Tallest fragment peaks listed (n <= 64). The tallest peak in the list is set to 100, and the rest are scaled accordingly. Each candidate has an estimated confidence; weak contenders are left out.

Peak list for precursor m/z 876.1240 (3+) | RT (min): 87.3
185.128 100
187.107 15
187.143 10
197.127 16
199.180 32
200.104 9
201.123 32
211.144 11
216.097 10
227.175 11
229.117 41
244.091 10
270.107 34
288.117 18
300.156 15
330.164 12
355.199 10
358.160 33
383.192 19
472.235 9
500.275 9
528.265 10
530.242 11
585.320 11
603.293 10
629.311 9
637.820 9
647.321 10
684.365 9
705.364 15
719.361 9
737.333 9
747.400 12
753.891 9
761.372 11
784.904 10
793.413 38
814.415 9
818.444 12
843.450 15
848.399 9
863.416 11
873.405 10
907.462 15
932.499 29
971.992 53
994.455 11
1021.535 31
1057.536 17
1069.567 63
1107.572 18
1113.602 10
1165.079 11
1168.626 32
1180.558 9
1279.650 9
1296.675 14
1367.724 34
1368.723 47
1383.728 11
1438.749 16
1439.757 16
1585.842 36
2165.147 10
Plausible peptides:
1. ALLDTAVEEVFAAQVHNLEQSTLK - strong
Modifications: none; Mass error: -5.6 ppm; Matched intensity: 72%; From protein: Uncharacterized protein (PHATRDRAFT_45935, B7FZ76); Taxon: Phaeodactylum tricornutum; Neutral mass: 2625.350 Da; Order not fixed by the main ion series: A1-L2, T5-A6, E9-V10, E19-K24
Fragment assignments: b2 (185.128); LL-CO internal (199.180); AQ internal (200.104); LD-CO internal (201.123); QS internal (216.097); LL internal (227.175); LD internal (229.117); DTA-H2O internal (270.107); DTA internal (288.117); AVE internal (300.156); LDT internal (330.164); VEE internal (358.160); b6 (585.320); y12(2+) (684.365); y6 (705.364); y14-NH3(2+) (784.904); y14(2+) (793.413); y7 (818.444); y16(2+) (907.462); y8 (932.499); y17(2+) (971.992); y18(2+) (1021.535); y9 (1069.567); y20(2+) (1107.572); y21(2+) (1165.079); y10 (1168.626); y11-NH3 (1279.650); y11 (1296.675); y12 (1367.724); y12 isotope (1368.723); y13 (1438.749); y13 isotope (1439.757); y14 (1585.842)

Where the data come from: Derived from Phaeodactylum tricornutum. Experimental condition: material: cells. The protease here was trypsin. Acquisition instrument: Q Exactive Plus.